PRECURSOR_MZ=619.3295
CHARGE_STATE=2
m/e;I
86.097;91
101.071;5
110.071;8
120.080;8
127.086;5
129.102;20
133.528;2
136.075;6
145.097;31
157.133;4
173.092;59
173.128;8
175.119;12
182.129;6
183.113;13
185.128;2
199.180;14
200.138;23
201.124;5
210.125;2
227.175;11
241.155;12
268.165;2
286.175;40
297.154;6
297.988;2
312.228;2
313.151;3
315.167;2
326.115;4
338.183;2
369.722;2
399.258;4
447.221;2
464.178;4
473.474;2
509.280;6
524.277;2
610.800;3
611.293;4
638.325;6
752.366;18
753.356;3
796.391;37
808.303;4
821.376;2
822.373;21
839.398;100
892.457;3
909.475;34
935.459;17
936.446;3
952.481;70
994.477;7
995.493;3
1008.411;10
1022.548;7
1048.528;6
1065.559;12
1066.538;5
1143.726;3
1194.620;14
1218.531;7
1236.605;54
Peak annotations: immonium L/I = 86.097; immonium Y = 136.075; a2 = 145.097; internal AI-CO = 157.133; b2 = 173.092; internal LS-CO = 173.128; y1 = 175.119; internal LS-H2O = 183.113; internal AI = 185.128; internal IL-CO = 199.180; internal LS = 201.124; internal IL = 227.175; b3-H2O = 268.165; b3 = 286.175; internal LSN-H2O = 297.154; internal LSN = 315.167; y2 = 338.183; b4 = 399.258; y3 = 509.280; y8-H2O²⁺ = 524.277; y4 = 638.325; y5 = 752.366; y6-NH3 = 822.373; y6 = 839.398; y7-NH3 = 935.459; y7 = 952.481; y8-NH3 = 1048.528; y8 = 1065.559
Proposed peptide: TAILSNEK[Carbamyl]YR 90%
Calculated monoisotopic mass: 1236.6463 Da | Bond coverage: 8 of 9 | Organism: Pseudomonas aeruginosa | Order not fixed by the main ion series: T1-A2

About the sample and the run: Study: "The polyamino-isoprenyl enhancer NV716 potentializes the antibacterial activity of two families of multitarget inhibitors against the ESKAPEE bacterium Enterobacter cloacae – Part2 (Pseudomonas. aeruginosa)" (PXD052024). Species sampled: Pseudomonas aeruginosa BWHPSA046. Lysate (1 mg/mL) incubated with CyC32yne 200 µM or DMSO overnight; click reaction with desthiobiotin-PEG3-azide; acetone precipitation; streptavidin enrichment; in-gel trypsin digestion; nanoLC-MS/MS on Q Exactive Plus (HCD). Sample details: strain: PAO1; material: total cell lysate; extract: streptavidin enrichment of desthiobiotin-clicked proteins. Digestion was done with trypsin. Spectra from Q Exactive Plus. Where isotope peaks gave a fragment's charge, it was converted to its singly charged m/z.